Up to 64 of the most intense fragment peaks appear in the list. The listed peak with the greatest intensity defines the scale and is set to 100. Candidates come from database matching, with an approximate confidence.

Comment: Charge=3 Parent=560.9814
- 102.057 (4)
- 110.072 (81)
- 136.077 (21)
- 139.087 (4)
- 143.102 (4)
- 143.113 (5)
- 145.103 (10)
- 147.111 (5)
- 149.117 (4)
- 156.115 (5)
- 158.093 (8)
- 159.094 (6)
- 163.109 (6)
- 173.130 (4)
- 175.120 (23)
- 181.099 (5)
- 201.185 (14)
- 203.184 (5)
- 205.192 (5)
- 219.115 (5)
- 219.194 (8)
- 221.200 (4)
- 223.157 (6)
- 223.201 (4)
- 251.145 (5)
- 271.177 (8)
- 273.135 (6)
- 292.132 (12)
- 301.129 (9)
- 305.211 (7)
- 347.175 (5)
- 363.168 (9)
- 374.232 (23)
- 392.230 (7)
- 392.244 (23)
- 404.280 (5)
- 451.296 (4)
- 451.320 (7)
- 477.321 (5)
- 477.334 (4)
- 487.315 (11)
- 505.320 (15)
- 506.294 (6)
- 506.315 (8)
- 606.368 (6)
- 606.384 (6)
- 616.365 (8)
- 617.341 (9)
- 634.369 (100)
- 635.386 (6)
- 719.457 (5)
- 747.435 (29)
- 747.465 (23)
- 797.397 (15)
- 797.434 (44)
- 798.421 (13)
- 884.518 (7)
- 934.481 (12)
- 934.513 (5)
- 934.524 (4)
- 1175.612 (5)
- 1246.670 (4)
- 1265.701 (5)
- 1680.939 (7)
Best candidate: (+304.21)-SLELHYQAFLR
Chance of being right: 99%
Alternative assignments: none
Mass error: -4.6 ppm
Intensity explained: 65%
Cleavages seen: 8 of 10
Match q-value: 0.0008
Protein match: Plectin (PYGM, A0ABI7VTX6)
Location: 1314-1324
Taxon: Felis catus
Peak annotations: 175.120 y1, 506.315 y4, 797.434 y6, 934.481 y7, 392.244 b1, 505.320 b2, 634.369 b3, 747.465 b4, 884.518 b5, 1246.670 b8, 158.093 y1-NH3, 271.177 y2-NH3, 617.341 y5-NH3, 487.315 b2-H2O, 616.365 b3-H2O, 477.334 a2, 606.384 a3, 719.457 a4, 1680.939 precursor, 219.115 internal AF, 273.135 internal HY-CO, 292.132 internal YQ, 301.129 internal HY, 363.168 internal YQA, 110.072 Imm-H, 136.077 Imm-Y, 305.211 tag ion

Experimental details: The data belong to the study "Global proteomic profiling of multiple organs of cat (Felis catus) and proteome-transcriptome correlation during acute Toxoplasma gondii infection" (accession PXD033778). The sample analysed here came from Felis catus. The sample: time: 7 days post-infection. The protease used was trypsin. Spectra were acquired on TripleTOF 5600.